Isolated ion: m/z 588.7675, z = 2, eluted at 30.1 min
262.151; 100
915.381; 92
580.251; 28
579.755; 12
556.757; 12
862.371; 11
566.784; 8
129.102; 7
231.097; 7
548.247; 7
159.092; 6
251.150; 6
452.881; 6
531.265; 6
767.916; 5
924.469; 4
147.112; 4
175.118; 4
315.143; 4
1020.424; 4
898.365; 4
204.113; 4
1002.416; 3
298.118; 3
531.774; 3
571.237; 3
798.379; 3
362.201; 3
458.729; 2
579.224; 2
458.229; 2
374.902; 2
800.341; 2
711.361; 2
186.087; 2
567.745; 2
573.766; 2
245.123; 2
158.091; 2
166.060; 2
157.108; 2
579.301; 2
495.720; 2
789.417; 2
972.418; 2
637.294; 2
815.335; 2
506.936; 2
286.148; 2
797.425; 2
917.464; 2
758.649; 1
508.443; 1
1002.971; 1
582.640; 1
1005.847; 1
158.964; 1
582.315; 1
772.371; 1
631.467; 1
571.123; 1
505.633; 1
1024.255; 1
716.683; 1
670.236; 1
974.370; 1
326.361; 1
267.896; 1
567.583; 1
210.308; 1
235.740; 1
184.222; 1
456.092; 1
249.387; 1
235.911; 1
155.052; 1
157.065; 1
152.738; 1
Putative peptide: RESTYYDSR
Confidence: fairly high
Modifications: none
Elemental formula: C49H73N15O19
Theoretical neutral mass: 1175.5207 Da
Matched intensity: 58%
Cleavages seen: 5 of 8
Ion assignments:
- 175.118: y1+
- 262.151: y2+
- 1020.424: y8+
- 286.148: b2+
- 637.294: b5+
- 915.381: b7+
- 1002.416: b8+
- 157.108: y1-H2O+
- 158.091: y1-NH3+
- 245.123: y2-NH3+
- 898.365: b7-NH3+
- 579.755: parent-H2O++
- 580.251: parent-NH3++

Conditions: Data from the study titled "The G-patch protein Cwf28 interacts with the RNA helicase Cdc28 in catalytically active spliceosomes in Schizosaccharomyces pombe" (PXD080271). The specimen is from Schizosaccharomyces pombe. Sample conditions: strain: h- cwf28-TAP::KanMX4; genotype: Cwf28 C-terminally TAP-tagged; material: tandem affinity purification eluate from cells; treatment: bait: Cwf28-TAP; medium: YE + 5S, 32 °C; extract: tandem affinity purification, tryptic digest. Digest: trypsin. Run on LTQ Orbitrap Elite, fragmented with HCD.